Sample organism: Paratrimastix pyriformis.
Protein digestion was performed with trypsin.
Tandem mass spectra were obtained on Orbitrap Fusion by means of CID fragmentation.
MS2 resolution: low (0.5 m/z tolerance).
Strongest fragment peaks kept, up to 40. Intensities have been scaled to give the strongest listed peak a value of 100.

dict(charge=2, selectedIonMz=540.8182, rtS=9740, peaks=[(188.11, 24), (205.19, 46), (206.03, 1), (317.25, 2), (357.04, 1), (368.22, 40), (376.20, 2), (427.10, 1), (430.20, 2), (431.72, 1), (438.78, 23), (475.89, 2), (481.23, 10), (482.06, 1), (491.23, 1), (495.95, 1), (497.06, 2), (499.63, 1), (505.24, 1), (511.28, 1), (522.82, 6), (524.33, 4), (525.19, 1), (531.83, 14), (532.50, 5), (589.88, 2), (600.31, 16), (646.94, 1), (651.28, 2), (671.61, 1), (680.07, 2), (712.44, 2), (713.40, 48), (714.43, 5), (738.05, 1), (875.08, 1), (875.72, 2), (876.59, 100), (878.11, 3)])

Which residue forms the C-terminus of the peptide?
W, that is, tryptophan.

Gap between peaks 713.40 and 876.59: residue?
It works out to 163.19, which fits tyrosine (Y) (residue mass 163.06).

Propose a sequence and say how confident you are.
(tmt)-SIGLLYW
Confidence in the match: 0.98

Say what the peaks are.
b_6 876.59
b_5 713.40
y_1 205.19
y_2 368.22
y_1-NH3 188.11
b_4 600.31
precursor-H2O++ 531.83
y_3 481.23
b_5 13C 714.43
b_1 317.25
y_3 13C 482.06